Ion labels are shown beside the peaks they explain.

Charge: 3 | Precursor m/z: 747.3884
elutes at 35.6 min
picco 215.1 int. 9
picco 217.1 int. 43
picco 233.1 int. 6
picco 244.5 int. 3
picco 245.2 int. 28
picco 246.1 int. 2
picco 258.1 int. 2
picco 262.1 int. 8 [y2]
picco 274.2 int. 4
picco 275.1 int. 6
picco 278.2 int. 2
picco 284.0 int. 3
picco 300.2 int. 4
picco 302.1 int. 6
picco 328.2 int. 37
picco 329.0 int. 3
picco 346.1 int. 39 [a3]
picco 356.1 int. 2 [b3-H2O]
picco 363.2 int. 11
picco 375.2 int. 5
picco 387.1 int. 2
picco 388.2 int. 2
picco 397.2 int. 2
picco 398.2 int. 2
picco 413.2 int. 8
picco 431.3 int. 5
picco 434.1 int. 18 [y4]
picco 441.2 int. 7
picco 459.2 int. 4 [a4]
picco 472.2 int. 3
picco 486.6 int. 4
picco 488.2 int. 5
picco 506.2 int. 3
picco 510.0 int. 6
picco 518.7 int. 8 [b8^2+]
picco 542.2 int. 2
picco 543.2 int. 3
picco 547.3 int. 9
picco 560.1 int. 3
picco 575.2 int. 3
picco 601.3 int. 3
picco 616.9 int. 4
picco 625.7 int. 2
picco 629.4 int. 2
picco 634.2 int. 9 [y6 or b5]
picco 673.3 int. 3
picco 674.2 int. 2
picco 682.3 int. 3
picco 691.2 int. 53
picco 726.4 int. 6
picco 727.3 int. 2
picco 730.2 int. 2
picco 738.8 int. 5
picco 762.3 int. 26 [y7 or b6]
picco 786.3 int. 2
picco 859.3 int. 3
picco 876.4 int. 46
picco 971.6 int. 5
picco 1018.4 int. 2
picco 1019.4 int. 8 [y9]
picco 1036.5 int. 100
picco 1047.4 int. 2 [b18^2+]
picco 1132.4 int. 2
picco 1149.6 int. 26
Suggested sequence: VHHLFQWSVSKEKTVDGDK
ID confidence: 90%
Mass error: +2.1 ppm
Intensity explained: 20%
Precursor neutral mass: 2239.143 Da

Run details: Organism: Bacillus subtilis subsp. subtilis NCIB 3610 = ATCC 6051 = DSM 10. Sample conditions: strain: NCIB 3610; material: pellicle biofilm cells; time: 28 h. Protein cleavage by trypsin. Fragmented using HCD. Fragment tolerance: 0.5 m/z.